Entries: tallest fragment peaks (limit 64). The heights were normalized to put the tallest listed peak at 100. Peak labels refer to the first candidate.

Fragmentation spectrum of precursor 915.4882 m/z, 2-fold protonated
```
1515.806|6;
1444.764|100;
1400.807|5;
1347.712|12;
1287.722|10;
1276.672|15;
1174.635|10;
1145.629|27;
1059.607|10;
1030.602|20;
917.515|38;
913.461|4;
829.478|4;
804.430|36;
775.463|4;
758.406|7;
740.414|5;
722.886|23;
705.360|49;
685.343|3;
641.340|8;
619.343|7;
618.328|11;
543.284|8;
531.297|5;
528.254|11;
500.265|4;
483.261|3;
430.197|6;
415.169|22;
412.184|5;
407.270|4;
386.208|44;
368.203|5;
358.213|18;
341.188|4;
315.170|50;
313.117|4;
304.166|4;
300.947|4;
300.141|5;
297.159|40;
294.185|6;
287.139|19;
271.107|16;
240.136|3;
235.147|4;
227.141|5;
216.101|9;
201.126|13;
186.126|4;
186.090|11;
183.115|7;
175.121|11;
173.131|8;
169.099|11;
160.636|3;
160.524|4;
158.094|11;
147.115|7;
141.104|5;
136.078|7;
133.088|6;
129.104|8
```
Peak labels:
y1 +R: 175.121
y2 +E: 304.166
y4 +NL: 531.297
y5 +S: 618.328
y6 +S: 705.360
y7 +V: 804.430
y8 +L: 917.515
y9 +I: 1030.602
y10 +D: 1145.629
y11 +M: 1276.672
y12 +A: 1347.712
y13 +P: 1444.764
y13(2+): 722.886
y14 +A: 1515.806
y14(2+): 758.406
b2 +VT: 201.126
b3 +N: 315.170
b4 +A: 386.208
b5 +P: 483.261
b7 +AM: 685.343
b9 +DI: 913.461
y1-NH3: 158.094
y2-NH3: 287.139
b2-H2O: 183.115
b3-H2O: 297.159
a2: 173.131
a4: 358.213
internal AP-CO: 141.104
internal AP: 169.099
internal NA: 186.090
internal TN: 216.101
internal APA: 240.136
internal PAM: 300.141
internal PAMD: 415.169
internal PAMDI: 528.254
internal PAMDIL: 641.340
Interpretation: VTNAPAMDILVSSNLER [near certain, 99%]
Mods: none | Precursor mass error: +14.5 ppm | Intensity explained: 80% | Cleavages seen: 14 of 16

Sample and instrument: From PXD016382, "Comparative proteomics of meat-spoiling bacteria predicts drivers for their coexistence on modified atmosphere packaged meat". Sample conditions: material: bacterial cells; medium: meat simulation medium; time: exponential growth phase. Proteins were proteolysed with trypsin. Precursors were fragmented using HCD; instrument: Q Exactive HF-X.